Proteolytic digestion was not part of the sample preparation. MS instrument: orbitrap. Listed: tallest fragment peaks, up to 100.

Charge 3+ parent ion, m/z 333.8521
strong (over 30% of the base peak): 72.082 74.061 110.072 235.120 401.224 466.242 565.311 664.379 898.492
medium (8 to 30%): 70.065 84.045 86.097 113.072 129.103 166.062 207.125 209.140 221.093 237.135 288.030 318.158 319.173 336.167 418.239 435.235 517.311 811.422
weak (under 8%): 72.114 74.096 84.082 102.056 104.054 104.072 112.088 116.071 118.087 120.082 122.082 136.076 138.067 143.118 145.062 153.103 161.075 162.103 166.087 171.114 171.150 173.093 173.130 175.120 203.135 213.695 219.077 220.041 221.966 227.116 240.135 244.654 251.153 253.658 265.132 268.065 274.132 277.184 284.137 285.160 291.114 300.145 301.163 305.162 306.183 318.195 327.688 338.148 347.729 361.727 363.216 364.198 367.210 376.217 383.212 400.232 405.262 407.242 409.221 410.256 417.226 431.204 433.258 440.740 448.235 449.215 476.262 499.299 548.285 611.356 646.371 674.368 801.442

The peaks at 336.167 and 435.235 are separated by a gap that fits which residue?
Measured gap 99.068 versus residue mass 99.068: a match to valine (V).

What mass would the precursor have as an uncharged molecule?
The expression (m/z − 1.00728) × 3 evaluates to 998.534 Da.

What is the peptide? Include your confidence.
1) TPHVVGSRF 0.99

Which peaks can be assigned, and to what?
466.242 y4; 235.120 int(PH); 74.061 a1; 72.082 Imm-V; 664.379 y6; 565.311 y5; 401.224 y7^2+; 110.072 Imm-H; 898.492 y8; 209.140 int(HV-28); 336.167 b3; 237.135 int(HV); 70.065 Imm-P; 318.158 b3-18; 207.125 int(PH-28); 435.235 b4; 409.221 y3; 120.082 Imm-F; 801.442 y7; 305.162 y2-17; 417.226 b4-18; 301.163 int(GSR); 407.242 a4; 166.087 y1; 449.215 y4-17; 448.235 y4-18; 112.088 Imm-R-17; 433.258 int(PHVV); 548.285 y5-17; 440.740 y8-18^2+; 646.371 y6-18; 145.062 int(GS); 400.232 int(VGSR); 171.114 a2

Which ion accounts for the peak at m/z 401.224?
The identity of the m/z 401.224 peak is y7^2+: the last 7 residues (HVVGSRF), charge 2+.

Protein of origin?
Mitochondrial potassium channel ATP-binding subunit (ABCB8, Q9NUT2), residues 124 to 132.